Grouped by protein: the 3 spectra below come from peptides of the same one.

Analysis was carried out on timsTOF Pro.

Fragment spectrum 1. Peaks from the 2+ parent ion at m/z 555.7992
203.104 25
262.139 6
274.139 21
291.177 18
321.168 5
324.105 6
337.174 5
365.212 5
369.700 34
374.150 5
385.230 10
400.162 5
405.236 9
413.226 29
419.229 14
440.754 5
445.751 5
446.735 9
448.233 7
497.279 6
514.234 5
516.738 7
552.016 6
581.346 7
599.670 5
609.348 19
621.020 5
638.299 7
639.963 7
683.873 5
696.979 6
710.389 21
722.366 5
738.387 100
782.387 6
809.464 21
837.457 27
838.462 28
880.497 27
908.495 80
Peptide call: RAGQPVEVAPS (99%)
Peaks accounted for: 203.104 y2, 274.139 y3, 369.700 b7^2+, 385.230 a4, 413.226 b4, 419.229 b8^2+, 445.751 b9-18^2+, 609.348 b6, 738.387 b7, 809.464 a8, 837.457 b8, 838.462 b8 isotope, 880.497 a9, 908.495 b9

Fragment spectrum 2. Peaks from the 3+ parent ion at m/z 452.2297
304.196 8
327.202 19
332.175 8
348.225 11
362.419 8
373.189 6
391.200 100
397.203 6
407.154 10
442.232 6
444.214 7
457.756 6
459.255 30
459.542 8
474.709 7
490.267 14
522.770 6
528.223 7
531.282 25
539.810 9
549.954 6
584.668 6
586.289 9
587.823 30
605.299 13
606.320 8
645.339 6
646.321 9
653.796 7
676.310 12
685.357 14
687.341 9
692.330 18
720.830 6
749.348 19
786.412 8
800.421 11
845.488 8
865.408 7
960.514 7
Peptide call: KTTQFGSDVPM[Oxidation]K (99%)
Peaks accounted for: 327.202 y3-64, 332.175 b6^2+, 373.189 y3-18, 391.200 y3, 407.154 internal FGSD, 442.232 b4-17, 459.255 b4, 490.267 y4, 605.299 y5, 606.320 b5, 645.339 b6-18, 646.321 b6-17, 692.330 y6, 749.348 y7, 865.408 b8

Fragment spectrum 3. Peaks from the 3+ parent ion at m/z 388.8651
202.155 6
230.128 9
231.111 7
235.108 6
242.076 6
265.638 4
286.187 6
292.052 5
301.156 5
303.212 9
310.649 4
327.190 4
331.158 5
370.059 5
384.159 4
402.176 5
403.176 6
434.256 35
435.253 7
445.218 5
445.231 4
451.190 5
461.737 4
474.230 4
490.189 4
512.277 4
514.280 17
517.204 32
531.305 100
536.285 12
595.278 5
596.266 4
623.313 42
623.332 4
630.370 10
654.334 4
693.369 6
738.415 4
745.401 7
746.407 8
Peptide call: QFGSDVPMKR (99%)
Peaks accounted for: 286.187 y2-17, 303.212 y2, 402.176 b4-18, 434.256 y3, 445.231 y8^2+, 514.280 y4-17, 517.204 b5-18, 531.305 y4, 630.370 y5, 745.401 y6

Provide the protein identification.
NADPH-dependent aldehyde reductase 1, chloroplastic-like (LOC101506833, A0A1S2XVM2, Cicer arietinum).

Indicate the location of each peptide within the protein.
KTTQFGSDVPMK (274-285), QFGSDVPMKR (277-286), RAGQPVEVAPS (286-296).

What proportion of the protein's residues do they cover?
They account for 23 of the protein's 324 residues (7%).